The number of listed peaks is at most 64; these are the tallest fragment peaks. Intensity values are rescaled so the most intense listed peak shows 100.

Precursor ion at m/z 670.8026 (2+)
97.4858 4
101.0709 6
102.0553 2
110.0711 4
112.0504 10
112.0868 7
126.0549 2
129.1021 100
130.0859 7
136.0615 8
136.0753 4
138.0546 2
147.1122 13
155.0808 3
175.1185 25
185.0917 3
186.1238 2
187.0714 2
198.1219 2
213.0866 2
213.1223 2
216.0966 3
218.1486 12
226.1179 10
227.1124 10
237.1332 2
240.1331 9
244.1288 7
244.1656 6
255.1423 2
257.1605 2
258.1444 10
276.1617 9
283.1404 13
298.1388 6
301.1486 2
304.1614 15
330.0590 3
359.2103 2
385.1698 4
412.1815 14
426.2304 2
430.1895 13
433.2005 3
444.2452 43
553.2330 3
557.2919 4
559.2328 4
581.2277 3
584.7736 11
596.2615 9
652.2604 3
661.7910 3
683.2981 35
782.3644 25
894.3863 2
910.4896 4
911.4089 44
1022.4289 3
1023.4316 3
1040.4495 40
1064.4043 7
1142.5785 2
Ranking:
* GDKEEVSYEER 99%
Molecular formula: C55H85N15O24
Error: +1.1 ppm
Intensity explained: 49%
Source protein: Heme-binding protein 1 (HEBP1, F6UQB6)
Location: 24-34
Species: Macaca mulatta
Measured neutral mass: 1339.591 Da
Residues the ladder does not order: G1-D2
Peaks accounted for:
97.4858 4 n/a
101.0709 6 n/a
102.0553 2 Imm-E
110.0711 4 n/a
112.0504 10 n/a
112.0868 7 Imm-R-NH3
126.0549 2 n/a
129.1021 100 n/a
130.0859 7 n/a
136.0615 8 n/a
136.0753 4 Imm-Y
138.0546 2 n/a
147.1122 13 n/a
155.0808 3 n/a
175.1185 25 y1
185.0917 3 n/a
186.1238 2 n/a
187.0714 2 n/a
198.1219 2 n/a
213.0866 2 n/a
213.1223 2 n/a
216.0966 3 n/a
218.1486 12 n/a
226.1179 10 n/a
227.1124 10 n/a
237.1332 2 n/a
240.1331 9 int KE-H2O
244.1288 7 int DK
244.1656 6 n/a
255.1423 2 n/a
257.1605 2 n/a
258.1444 10 int KE
276.1617 9 n/a
283.1404 13 b3-H2O
298.1388 6 n/a
301.1486 2 b3
304.1614 15 y2
330.0590 3 n/a
359.2103 2 n/a
385.1698 4 n/a
412.1815 14 b4-H2O
426.2304 2 n/a
430.1895 13 b4
433.2005 3 y3
444.2452 43 n/a
553.2330 3 n/a
557.2919 4 n/a
559.2328 4 b5
581.2277 3 n/a
584.7736 11 y9²⁺
596.2615 9 y4
652.2604 3 n/a
661.7910 3 p-H2O²⁺
683.2981 35 y5
782.3644 25 y6
894.3863 2 y7-NH3
910.4896 4 n/a
911.4089 44 y7
1022.4289 3 y8-H2O
1023.4316 3 y8-NH3
1040.4495 40 y8
1064.4043 7 n/a
1142.5785 2 n/a

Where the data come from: Species in the dataset: Macaca mulatta and Rattus norvegicus. Experimental condition: material: dorsolateral prefrontal cortex; time: 19.5 years of age; age group: aged, low tau phosphorylation; extract: heat-stable fraction, total lysate (unenriched). Enzymatic digestion was performed using trypsin. Acquired on Q Exactive.